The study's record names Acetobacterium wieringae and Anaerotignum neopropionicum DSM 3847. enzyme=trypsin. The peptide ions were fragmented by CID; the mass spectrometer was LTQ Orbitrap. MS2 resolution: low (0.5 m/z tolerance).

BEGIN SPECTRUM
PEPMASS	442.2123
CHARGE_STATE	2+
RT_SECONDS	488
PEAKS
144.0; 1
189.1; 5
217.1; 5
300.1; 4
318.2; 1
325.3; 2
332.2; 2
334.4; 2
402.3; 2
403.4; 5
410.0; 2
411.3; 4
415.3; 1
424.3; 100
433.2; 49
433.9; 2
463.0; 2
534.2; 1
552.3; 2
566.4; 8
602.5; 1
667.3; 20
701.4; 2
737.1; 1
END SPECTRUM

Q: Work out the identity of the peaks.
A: 189.1 a2 | 217.1 b2 | 300.1 b3-H2O | 318.2 b3 | 332.2 y3 | 334.4 y6++ | 403.4 y4 | 433.2 p-H2O++ | 552.3 b5 | 566.4 y5 | 667.3 y6

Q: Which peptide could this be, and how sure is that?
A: {"DTTYAANK": "almost certain"}